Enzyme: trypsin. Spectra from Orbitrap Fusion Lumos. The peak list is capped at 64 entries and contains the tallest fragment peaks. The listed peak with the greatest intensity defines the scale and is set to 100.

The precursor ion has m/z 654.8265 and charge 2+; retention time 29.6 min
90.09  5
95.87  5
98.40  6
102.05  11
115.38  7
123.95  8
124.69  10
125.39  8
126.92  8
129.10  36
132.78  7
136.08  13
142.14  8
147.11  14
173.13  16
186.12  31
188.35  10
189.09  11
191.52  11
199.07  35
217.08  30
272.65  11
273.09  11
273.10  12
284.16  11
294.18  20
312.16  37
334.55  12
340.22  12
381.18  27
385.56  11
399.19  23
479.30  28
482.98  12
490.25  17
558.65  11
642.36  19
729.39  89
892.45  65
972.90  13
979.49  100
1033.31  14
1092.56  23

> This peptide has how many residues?
A total of 10 residues.

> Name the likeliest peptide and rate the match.
ESLSYSYK(+57.02)FK 90%

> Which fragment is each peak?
{"102.05": "a1+", "129.10": "y1-H2O+", "136.08": "imm(Y)", "147.11": "y1+", "189.09": "a2+", "199.07": "b2-H2O+", "217.08": "b2+", "294.18": "y2+", "312.16": "b3-H2O+", "399.19": "b4-H2O+", "479.30": "y3+", "490.25": "y7++", "642.36": "y4+", "729.39": "y5+", "892.45": "y6+", "979.49": "y7+", "1092.56": "y8+"}

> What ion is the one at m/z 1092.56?
The annotation at m/z 1092.56 is y8+, which stands for the last 8 residues (LSYSYKFK), charge 1+.

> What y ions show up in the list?
y1, y2, y3, y4, y5, y6, y7 and y8.

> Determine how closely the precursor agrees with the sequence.
Theoretical m/z 654.8272; mass error -1.0 ppm.